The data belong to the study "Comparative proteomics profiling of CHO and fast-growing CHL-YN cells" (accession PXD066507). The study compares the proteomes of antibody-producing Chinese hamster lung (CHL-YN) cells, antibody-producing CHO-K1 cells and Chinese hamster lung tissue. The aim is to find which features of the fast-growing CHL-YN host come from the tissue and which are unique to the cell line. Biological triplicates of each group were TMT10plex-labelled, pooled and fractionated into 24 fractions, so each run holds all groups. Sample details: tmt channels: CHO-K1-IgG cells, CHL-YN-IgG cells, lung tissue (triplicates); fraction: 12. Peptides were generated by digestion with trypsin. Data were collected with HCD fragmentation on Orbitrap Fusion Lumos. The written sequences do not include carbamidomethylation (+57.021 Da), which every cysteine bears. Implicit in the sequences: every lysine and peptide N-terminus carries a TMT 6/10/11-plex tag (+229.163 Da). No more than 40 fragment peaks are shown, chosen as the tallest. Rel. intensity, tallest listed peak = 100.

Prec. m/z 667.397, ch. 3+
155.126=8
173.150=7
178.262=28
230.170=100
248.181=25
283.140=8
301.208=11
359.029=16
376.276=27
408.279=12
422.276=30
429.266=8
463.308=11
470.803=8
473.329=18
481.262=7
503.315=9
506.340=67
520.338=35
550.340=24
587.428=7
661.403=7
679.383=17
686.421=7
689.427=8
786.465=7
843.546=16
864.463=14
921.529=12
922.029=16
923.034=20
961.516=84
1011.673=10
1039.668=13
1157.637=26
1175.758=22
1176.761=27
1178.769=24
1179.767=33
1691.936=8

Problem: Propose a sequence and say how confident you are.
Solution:
1. AQGKPVPGQESSK	99%

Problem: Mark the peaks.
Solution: {"y(1)": 376.276, "y(2)": 463.308, "y(3)": 550.340, "y(4)": 679.383, "y(6)": 864.463, "y(7)": 961.516, "y(7)++": 481.262, "y(9)": 1157.637, "y(11)++": 786.465, "b(1)": 301.208, "b(2)": 429.266, "b(4)": 843.546, "b(4)++": 422.276, "b(5)++": 470.803, "b(6)": 1039.668, "b(6)++": 520.338, "b(9)++": 661.403, "a(6)": 1011.673, "internal PGQ": 283.140, "intact tag": 230.170}

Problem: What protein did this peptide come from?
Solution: Protein transport protein Sec31A (Sec31a, A0A9J7KCA8), residues 789 to 801; it is shared, with other genes numbering 1.